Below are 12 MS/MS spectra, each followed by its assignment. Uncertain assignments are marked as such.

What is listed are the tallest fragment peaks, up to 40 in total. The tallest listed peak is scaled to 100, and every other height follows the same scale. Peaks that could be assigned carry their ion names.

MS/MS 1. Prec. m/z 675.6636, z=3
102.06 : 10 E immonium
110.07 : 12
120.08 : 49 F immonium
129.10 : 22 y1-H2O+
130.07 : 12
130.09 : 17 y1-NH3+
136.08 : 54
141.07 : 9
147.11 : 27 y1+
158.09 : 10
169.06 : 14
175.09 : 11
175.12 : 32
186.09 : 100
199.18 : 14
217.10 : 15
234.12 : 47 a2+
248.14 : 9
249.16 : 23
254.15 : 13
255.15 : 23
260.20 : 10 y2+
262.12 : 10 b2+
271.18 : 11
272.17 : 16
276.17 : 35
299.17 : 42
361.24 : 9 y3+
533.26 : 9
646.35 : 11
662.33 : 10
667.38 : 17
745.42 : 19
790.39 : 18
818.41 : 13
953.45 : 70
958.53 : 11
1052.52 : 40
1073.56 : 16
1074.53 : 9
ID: NFESERVTDQETLDTIK
Match probability: 80%
Precursor neutral mass: 2023.969 Da

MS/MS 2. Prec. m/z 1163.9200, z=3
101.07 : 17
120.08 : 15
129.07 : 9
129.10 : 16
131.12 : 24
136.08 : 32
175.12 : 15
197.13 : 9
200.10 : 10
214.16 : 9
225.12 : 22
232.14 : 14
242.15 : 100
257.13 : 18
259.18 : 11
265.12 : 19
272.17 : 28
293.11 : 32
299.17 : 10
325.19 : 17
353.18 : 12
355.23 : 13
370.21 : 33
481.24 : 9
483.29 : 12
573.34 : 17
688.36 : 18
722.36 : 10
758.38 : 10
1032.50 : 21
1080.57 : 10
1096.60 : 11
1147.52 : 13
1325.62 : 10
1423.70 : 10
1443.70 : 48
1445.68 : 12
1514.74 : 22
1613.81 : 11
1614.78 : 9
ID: no confident match
Precursor neutral mass: 3488.738 Da

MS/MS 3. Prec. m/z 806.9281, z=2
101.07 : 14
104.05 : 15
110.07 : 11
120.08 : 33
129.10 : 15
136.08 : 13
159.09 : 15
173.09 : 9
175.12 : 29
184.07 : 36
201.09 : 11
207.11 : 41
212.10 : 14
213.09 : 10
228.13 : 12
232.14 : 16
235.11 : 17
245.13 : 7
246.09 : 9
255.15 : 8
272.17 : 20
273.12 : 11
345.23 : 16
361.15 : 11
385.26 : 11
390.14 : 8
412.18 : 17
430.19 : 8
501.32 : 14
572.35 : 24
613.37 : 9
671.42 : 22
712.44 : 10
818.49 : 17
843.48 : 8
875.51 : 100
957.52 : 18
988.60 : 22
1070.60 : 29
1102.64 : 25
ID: none found
Precursor neutral mass: 1611.842 Da

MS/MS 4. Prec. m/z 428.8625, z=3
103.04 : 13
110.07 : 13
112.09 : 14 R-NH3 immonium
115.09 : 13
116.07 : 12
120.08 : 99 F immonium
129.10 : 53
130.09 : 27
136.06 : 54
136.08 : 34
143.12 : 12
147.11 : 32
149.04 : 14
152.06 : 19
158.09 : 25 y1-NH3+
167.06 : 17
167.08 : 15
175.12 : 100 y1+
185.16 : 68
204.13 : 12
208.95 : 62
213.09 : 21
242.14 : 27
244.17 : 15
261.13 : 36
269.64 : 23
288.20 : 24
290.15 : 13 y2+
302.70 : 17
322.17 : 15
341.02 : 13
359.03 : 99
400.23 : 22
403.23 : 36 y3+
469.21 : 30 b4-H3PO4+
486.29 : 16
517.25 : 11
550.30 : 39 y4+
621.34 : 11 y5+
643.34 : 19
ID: DRQS(ph)PAFLDR
Match probability: 98%
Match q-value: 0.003
From protein: Sulfate transporter (NCU02632, Q7SDH8)
Position in protein: 111-120
Precursor neutral mass: 1283.566 Da

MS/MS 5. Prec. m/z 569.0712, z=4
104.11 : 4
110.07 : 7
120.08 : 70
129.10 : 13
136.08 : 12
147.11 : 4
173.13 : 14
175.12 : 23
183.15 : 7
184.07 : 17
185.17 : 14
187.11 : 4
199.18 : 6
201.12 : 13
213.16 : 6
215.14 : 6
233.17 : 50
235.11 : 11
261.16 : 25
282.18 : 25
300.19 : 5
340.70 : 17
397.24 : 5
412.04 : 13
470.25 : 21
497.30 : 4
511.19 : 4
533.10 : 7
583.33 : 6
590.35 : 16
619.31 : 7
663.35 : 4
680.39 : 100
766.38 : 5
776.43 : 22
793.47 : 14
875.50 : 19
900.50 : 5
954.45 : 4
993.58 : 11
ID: no confident match
Precursor neutral mass: 2272.256 Da

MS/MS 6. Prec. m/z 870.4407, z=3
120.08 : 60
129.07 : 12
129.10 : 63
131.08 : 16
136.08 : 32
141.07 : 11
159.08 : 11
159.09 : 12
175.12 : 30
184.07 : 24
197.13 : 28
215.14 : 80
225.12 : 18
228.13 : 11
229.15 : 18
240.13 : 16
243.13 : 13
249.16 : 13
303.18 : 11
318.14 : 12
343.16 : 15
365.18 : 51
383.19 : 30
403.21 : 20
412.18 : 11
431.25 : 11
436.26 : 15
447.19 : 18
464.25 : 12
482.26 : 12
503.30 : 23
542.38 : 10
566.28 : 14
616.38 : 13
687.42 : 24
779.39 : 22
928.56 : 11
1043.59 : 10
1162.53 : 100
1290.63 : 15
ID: no reliable match
Precursor neutral mass: 2608.300 Da

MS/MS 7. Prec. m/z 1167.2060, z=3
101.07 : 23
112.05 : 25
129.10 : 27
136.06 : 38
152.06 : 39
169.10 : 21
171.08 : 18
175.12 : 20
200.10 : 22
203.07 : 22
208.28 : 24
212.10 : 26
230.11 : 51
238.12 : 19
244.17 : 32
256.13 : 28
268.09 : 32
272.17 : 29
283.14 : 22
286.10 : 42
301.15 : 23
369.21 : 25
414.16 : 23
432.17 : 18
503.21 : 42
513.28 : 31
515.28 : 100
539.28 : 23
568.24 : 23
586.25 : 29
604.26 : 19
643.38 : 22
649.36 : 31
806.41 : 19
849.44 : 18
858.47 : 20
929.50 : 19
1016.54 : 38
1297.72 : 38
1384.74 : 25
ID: no peptide assigned
Precursor neutral mass: 3498.596 Da

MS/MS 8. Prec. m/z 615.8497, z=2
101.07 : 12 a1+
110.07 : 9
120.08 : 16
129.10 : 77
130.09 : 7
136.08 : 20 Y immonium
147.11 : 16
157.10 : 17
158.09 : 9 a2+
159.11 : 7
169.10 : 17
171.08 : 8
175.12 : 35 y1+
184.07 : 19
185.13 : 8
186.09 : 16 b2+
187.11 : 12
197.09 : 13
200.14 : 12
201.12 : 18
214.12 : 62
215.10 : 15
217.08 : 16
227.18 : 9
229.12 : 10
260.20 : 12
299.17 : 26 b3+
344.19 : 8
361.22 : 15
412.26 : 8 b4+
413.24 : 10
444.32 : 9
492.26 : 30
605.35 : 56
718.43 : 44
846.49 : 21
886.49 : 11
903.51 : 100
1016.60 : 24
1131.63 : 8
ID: QGLIYPRIDR
Match probability: 55%
Precursor neutral mass: 1229.685 Da

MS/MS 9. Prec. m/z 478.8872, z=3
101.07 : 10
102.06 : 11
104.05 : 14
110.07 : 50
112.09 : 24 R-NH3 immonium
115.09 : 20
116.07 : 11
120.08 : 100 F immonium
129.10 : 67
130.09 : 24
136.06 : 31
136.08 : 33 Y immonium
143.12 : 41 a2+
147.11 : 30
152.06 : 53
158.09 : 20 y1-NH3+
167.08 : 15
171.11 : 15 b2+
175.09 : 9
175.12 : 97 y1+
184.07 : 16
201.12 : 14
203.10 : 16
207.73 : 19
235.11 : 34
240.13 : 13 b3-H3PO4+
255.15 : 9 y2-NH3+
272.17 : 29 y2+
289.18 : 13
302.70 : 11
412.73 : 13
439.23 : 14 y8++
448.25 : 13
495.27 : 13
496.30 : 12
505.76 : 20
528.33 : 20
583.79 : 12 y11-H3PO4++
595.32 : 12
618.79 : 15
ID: GLS(ph)GYGASFSRPR
Match probability: 65%
Precursor neutral mass: 1433.640 Da

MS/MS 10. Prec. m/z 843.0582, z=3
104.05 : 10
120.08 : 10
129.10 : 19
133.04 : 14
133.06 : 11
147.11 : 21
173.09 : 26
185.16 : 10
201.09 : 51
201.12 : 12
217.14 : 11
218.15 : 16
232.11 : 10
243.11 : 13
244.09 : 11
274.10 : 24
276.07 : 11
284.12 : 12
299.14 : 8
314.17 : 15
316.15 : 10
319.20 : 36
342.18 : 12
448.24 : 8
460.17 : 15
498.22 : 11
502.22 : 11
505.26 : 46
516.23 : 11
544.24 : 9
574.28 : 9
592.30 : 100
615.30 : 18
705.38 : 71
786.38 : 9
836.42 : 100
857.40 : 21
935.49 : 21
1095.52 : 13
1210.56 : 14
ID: unassigned
Precursor neutral mass: 2526.153 Da

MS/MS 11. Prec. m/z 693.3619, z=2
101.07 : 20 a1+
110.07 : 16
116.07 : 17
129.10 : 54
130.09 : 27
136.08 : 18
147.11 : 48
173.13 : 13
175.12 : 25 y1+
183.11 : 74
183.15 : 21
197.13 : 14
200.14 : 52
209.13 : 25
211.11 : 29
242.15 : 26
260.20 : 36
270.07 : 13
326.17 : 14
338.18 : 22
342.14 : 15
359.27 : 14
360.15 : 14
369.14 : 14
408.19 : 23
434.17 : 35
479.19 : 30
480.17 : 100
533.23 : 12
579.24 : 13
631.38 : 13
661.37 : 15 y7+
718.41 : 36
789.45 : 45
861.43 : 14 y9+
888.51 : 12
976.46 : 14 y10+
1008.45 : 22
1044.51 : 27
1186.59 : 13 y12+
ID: QAPLDAESGSIAAR
Match probability: 65%
Precursor neutral mass: 1384.709 Da

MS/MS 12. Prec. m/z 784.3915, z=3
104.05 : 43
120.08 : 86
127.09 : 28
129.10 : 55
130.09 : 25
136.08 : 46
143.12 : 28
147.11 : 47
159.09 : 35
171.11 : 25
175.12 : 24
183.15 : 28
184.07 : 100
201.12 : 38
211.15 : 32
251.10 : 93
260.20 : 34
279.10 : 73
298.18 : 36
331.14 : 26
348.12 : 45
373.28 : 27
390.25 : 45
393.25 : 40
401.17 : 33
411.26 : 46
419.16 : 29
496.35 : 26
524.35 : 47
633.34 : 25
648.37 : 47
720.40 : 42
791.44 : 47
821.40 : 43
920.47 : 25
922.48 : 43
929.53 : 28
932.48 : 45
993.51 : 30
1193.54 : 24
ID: unknown
Precursor neutral mass: 2350.153 Da

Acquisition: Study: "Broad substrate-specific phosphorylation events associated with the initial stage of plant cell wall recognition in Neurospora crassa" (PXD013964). The origin of the sample is Neurospora crassa. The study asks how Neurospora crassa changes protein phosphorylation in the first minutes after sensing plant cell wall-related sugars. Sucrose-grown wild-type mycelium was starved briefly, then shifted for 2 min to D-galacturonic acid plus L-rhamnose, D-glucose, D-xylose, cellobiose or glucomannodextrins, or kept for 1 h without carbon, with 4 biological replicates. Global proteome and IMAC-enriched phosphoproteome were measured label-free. Peptides were generated by digestion with trypsin. Instrument | Q Exactive.